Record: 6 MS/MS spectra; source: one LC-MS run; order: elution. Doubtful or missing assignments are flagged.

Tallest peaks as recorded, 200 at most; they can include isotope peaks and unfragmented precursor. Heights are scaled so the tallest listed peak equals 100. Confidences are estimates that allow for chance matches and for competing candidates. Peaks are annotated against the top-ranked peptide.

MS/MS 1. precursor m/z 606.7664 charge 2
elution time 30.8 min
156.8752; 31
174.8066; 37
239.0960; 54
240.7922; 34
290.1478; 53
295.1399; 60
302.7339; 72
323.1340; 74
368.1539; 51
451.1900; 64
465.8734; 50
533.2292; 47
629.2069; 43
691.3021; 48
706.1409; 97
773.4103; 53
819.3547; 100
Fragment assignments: y2 +DR = 290.1478 | y5 +GAD = 533.2292 | y7 +SA = 691.3021 | y9 +GA = 819.3547 | b4 = 323.1340 | b6 +AG = 451.1900 | a4 = 295.1399
Top candidate: (pyro)-QGPGAGASAGADDR (90%)
Calculated mass: 1211.5167 Da
Bond coverage: 6 of 13

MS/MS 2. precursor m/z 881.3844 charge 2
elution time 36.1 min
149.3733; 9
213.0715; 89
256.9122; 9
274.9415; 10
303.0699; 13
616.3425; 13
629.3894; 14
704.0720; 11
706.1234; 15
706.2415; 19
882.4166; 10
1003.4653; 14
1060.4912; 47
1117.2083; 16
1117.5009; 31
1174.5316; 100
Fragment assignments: y6 = 616.3425 | y11 = 1003.4653 | y12 +G = 1060.4912 | y14 +GG = 1174.5316
Top candidate: TDAGGGEGGGGGGSEGDAVVR (60%); or another sequence or form (40%)

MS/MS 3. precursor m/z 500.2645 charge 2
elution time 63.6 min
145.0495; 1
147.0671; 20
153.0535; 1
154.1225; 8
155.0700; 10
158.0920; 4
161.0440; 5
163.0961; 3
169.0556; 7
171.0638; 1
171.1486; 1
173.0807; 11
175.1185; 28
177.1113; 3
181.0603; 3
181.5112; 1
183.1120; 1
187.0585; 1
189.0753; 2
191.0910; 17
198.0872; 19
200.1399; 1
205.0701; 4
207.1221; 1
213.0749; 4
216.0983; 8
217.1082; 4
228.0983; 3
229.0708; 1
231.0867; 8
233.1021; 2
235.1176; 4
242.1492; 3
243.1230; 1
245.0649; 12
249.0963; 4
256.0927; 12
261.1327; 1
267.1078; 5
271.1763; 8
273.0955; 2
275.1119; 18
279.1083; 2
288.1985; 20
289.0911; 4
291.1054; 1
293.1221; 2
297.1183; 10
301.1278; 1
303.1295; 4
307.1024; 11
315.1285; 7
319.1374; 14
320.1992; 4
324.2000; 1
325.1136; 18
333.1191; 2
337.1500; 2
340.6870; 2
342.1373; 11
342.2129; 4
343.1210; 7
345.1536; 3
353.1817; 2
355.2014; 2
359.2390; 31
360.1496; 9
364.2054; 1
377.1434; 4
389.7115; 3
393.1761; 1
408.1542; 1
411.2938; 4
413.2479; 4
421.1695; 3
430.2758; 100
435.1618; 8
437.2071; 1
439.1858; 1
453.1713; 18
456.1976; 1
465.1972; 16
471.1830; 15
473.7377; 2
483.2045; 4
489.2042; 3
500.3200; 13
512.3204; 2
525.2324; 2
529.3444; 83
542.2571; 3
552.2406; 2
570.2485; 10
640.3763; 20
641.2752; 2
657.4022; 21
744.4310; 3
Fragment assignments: y1 +R = 175.1185 | y2 +L = 288.1985 | y3 +A = 359.2390 | y4 +A = 430.2758 | y5 +V = 529.3444 | y6 +Q = 657.4022 | y7 +S = 744.4310 | b3 +(pyro)-QGS = 256.0927 | b4 +S = 343.1210 | b5 +Q = 471.1830 | b6 +V = 570.2485 | y1-NH3 = 158.0920 | y2-NH3 = 271.1763 | y3-NH3 = 342.2129 | y4-NH3 = 413.2479 | y5-NH3 = 512.3204 | y6-NH3 = 640.3763 | y7-NH3²⁺ = 364.2054 | b4-H2O = 325.1136 | b5-H2O = 453.1713 | b6-H2O = 552.2406 | a3 = 228.0983 | a4 = 315.1285 | a6 = 542.2571 | int SQ-H2O = 198.0872 | int SQ = 216.0983 | int VAA = 242.1492 | int SSQ = 303.1295 | int GSSQ = 360.1496
Top candidate: (pyro)-QGSSQVAALR (99%)
Calculated mass: 998.5145 Da
Bond coverage: 7 of 9

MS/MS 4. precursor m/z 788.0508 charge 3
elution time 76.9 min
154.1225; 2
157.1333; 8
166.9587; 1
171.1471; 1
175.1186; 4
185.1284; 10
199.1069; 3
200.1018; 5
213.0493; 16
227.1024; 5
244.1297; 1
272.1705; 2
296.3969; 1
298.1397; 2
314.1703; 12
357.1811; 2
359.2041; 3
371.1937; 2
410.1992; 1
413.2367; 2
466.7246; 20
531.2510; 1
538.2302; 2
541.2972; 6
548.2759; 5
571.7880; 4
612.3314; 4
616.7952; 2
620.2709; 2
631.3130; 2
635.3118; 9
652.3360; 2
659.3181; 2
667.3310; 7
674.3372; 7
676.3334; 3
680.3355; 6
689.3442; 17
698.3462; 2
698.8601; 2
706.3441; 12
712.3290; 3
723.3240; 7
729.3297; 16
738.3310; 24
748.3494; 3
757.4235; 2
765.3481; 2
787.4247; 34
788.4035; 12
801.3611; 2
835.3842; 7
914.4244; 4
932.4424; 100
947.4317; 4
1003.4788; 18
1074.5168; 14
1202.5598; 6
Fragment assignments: y1 +R = 175.1186 | y6 = 548.2759 | y7 +S = 635.3118 | y8 +A = 706.3441 | y9 +E = 835.3842 | y10 +P = 932.4424 | y10²⁺ = 466.7246 | y11 +A = 1003.4788 | y12 +A = 1074.5168 | b2 +AL = 185.1284 | b3 +E = 314.1703 | b4 +V = 413.2367 | b6 +GA = 541.2972 | b7 +A = 612.3314 | y6-NH3 = 531.2510 | y10-H2O = 914.4244 | a2 = 157.1333 | int PE-CO = 199.1069 | int AQ = 200.1018 | int PE = 227.1024 | int AAT = 244.1297 | int APE = 298.1397
Top candidate: ALEVGAATSTSTAQAAPEASGATGSR (99%)
Calculated mass: 2361.1408 Da
Bond coverage: 13 of 25

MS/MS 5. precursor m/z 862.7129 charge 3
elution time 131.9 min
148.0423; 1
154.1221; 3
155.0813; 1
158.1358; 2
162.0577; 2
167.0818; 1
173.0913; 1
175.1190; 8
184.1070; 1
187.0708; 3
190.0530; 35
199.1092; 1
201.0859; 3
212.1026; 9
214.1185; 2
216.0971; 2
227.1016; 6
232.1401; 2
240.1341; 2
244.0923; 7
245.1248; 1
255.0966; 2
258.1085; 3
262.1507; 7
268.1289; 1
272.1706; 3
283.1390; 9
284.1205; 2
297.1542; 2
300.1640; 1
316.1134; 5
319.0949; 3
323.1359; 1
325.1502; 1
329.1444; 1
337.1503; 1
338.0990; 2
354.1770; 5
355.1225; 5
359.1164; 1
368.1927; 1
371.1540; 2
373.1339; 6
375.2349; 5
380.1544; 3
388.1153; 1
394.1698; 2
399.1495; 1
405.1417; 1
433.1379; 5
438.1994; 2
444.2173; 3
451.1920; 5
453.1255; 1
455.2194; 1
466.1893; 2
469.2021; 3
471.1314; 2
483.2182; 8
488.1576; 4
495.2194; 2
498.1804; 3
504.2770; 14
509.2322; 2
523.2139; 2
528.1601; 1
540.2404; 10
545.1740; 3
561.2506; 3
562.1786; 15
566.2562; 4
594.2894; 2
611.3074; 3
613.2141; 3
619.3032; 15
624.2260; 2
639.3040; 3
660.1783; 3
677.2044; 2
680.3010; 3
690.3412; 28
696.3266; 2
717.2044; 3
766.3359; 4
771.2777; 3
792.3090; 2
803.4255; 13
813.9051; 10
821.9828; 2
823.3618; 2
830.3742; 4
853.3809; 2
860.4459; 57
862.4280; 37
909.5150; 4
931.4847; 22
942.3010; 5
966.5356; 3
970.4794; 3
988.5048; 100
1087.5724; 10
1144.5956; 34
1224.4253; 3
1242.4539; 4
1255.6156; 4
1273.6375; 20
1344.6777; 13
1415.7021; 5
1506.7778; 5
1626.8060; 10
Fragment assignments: y1 +R = 175.1190 | y2 +S = 262.1507 | y3 +I = 375.2349 | y4 +E = 504.2770 | y5 +D = 619.3032 | y6 +A = 690.3412 | y7 +L = 803.4255 | y8 +G = 860.4459 | y9 +A = 931.4847 | y10 +G = 988.5048 | y11 +V = 1087.5724 | y12 +G = 1144.5956 | y13 +E = 1273.6375 | y14 +A = 1344.6777 | y15 +A = 1415.7021 | y17 +PN = 1626.8060 | y17²⁺ = 813.9051 | b1 +(ac)-M(ox) = 190.0530 | b2 +E = 319.0949 | b3 +N = 433.1379 | b4 +E = 562.1786 | b5 +D = 677.2044 | b11 = 1242.4539 | y2-NH3 = 245.1248 | y13-H2O = 1255.6156 | b2-CH4SO = 255.0966 | b4-CH4SO = 498.1804 | b5-NH3 = 660.1783 | b6-NH3 = 717.2044 | a1 = 162.0577 | a3 = 405.1417 | int GP = 155.0813 | int AE-CO = 173.0913 | int PN-CO = 184.1070 | int EG = 187.0708 | int PE-CO = 199.1092 | int AE = 201.0859 | int PN = 212.1026 | int GVG = 214.1185 | int EN-CO = 216.0971 | int PE = 227.1016 | int EN = 244.0923 | int AEG = 258.1085 | int PNA = 283.1390 | int ADE = 316.1134 | int AAEG = 329.1444 | int PNAA = 354.1770 | int ENE-H2O = 355.1225 | int NED = 359.1164 | int ENE = 373.1339 | int EDGP = 399.1495 | int PEPN = 438.1994 | int PNAAE = 483.2182 | int PEPNA = 509.2322 | int PNAAEG = 540.2404
Top candidate: (ac)-M(ox)ENEDGPEPNAAEGVGAGLADEISR (99%)
Calculated mass: 2585.1188 Da
Bond coverage: 21 of 24

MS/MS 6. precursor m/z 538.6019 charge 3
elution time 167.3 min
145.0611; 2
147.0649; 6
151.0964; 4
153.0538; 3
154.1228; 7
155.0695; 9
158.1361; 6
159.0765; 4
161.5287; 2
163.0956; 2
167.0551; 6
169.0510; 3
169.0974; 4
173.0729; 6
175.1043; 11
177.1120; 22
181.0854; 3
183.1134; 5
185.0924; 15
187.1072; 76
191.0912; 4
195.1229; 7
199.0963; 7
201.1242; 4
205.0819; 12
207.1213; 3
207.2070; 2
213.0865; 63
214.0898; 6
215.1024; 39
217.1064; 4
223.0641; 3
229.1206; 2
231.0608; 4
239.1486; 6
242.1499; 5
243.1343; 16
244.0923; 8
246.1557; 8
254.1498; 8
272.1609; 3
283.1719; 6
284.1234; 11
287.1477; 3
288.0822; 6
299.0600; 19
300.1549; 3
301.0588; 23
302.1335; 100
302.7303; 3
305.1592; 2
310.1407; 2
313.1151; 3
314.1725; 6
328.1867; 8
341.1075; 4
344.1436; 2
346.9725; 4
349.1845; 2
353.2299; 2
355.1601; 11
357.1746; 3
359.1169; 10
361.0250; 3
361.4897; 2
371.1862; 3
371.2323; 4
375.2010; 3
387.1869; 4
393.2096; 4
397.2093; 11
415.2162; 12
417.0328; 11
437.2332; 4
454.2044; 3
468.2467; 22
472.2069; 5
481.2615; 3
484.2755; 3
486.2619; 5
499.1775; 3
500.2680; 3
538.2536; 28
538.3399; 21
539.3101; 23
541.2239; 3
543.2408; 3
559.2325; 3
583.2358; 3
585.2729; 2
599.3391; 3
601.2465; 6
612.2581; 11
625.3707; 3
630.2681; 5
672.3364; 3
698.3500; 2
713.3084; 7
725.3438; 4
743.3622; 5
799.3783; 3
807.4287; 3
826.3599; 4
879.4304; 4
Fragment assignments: y2 +DA = 205.0819 | y3 +P = 302.1335 | b2 +DV = 215.1024 | b3 +I = 328.1867 | b4 +S = 415.2162 | b6 +AI = 599.3391 | y3-H2O = 284.1234 | b4-H2O = 397.2093 | b5-H2O = 468.2467 | a2 = 187.1072 | int GAI = 242.1499 | int DGA = 244.0923 | int ISA-H2O = 254.1498 | int ISA = 272.1609 | int DDG = 288.0822 | int AID = 300.1549 | int AIE = 314.1725 | int IDD = 344.1436 | int DGAI = 357.1746 | int DDGA = 359.1169 | int SAID = 387.1869
Top candidate: DVISAIDDGAIEIPDA (90%)
Calculated mass: 1612.7832 Da
Bond coverage: 6 of 15

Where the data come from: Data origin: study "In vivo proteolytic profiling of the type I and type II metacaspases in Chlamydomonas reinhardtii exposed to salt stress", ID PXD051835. Sample organism: Chlamydomonas reinhardtii. The study maps in vivo protease substrates of the two metacaspases (type I and type II) of the green alga Chlamydomonas reinhardtii under standard conditions and salt stress. Wild type and each metacaspase mutant were differentially labelled at protein N-termini, mixed 1:1, and N-terminal peptides enriched, giving four mixed samples (two mutants by two conditions). Enzymatic digestion was performed using trypsin. Measurements were performed with Q Exactive HF as the instrument.